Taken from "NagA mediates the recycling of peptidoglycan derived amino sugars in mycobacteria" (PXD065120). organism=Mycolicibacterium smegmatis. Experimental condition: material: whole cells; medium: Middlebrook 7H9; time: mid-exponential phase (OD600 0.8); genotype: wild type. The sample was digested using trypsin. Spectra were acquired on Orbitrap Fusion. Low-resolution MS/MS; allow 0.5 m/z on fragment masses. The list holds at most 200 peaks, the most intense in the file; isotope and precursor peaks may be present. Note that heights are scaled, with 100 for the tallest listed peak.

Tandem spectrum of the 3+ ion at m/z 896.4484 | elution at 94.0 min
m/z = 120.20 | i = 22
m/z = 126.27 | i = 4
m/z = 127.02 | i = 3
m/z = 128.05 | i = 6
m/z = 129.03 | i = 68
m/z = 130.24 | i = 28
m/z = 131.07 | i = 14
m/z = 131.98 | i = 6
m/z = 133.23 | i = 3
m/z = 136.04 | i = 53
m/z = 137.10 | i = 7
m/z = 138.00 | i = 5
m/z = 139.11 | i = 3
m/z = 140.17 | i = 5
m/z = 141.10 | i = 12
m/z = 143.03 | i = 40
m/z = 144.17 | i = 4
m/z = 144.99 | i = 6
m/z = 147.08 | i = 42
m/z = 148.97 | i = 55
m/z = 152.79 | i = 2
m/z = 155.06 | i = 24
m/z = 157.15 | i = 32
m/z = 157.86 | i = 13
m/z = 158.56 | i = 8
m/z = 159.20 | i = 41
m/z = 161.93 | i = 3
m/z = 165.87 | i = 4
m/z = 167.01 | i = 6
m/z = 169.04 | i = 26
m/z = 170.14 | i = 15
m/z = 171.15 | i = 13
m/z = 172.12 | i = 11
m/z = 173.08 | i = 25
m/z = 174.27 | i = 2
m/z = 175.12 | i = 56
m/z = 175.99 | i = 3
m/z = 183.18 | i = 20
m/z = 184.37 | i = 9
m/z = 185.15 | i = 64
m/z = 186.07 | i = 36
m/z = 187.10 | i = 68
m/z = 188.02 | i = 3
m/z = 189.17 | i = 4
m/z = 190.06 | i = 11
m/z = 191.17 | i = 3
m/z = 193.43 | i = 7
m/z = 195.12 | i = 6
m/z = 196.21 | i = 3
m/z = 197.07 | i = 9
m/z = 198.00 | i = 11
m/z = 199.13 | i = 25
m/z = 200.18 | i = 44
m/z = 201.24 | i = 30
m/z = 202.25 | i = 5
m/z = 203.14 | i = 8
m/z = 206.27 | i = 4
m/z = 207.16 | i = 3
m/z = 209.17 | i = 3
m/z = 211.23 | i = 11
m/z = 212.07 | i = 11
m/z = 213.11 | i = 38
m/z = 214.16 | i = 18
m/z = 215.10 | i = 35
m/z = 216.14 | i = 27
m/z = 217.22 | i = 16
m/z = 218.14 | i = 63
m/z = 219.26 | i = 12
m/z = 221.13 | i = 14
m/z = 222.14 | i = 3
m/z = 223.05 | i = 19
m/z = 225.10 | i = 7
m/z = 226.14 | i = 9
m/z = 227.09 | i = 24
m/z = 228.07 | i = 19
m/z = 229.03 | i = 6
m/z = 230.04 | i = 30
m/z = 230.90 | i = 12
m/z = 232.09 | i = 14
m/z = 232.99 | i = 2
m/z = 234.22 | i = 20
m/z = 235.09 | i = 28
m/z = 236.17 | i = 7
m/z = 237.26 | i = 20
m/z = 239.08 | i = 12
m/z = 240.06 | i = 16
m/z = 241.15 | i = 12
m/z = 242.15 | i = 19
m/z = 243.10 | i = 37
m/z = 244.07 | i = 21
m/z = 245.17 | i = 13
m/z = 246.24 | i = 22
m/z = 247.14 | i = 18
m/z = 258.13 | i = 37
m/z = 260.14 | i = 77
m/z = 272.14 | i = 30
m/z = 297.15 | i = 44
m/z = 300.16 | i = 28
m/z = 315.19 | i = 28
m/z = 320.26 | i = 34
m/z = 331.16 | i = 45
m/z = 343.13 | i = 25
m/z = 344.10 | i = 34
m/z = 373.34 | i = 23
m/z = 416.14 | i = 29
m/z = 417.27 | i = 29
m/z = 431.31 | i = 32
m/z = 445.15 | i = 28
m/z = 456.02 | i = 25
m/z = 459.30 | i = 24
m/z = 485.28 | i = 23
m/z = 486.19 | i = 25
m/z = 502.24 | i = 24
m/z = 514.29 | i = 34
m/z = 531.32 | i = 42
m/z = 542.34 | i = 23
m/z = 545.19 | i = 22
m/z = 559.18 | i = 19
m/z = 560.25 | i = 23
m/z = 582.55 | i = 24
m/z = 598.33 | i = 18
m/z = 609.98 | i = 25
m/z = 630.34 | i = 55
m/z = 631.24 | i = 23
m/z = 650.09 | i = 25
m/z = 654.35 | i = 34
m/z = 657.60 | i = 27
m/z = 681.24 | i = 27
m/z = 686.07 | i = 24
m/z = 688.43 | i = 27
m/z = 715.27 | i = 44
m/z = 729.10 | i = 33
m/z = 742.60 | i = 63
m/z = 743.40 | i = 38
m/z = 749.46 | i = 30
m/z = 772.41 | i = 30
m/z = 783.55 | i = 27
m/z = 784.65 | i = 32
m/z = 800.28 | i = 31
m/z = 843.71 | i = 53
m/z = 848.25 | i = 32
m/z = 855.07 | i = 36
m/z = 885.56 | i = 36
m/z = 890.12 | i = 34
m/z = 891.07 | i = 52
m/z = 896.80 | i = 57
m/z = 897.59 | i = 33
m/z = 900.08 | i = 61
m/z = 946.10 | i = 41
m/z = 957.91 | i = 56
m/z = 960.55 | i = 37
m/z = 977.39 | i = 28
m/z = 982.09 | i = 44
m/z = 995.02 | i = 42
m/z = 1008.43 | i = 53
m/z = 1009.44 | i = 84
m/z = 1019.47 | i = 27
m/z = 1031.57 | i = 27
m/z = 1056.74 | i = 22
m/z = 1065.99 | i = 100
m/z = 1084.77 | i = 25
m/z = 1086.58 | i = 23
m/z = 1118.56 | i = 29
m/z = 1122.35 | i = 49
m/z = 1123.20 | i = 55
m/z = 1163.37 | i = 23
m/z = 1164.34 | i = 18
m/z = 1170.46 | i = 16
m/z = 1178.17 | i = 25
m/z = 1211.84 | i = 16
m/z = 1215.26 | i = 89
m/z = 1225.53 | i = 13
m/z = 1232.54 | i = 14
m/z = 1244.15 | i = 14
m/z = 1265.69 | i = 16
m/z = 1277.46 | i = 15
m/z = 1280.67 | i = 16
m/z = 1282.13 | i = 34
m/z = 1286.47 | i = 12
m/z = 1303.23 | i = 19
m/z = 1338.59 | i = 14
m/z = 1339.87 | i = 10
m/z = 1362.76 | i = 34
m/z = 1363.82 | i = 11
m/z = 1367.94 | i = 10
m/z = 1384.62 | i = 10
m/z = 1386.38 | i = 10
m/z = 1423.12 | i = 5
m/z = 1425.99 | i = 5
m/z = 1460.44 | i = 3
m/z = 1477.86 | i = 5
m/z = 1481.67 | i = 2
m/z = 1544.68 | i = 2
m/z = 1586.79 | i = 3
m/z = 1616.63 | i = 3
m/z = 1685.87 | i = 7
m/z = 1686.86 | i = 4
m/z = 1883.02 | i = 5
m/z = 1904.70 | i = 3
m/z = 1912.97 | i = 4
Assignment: MQGQLDTDLSDLGRDQAAAAAEVLAK - very high
Modified residues: none
Chemical formula: C111H187N33O42S
Mass error: +0.1 ppm
Backbone bonds with an ion: 15 of 25
Protein: Phosphoglycerate mutase (MSMEI_4467, I7GCI6)
Order not fixed by the main ion series: M1-Q2, G3-Q4, T7-D8, R14-A18, A21-V23
Peak labels:
y1: 147.08
y2: 218.14
a2: 232.09
b2-17: 243.10
b2: 260.14
y3: 331.16
b4: 445.15
y5-17: 542.34
y6: 630.34
y6 isotope: 631.24
y13^2: 657.60
y14^2: 686.07
y15^2: 742.60
y8: 772.41
y16^2: 800.28
y17^2: 843.71
y18^2: 900.08
y20^2: 1008.43
y21^2: 1065.99
y22^2: 1122.35
y17: 1685.87
y17 isotope: 1686.86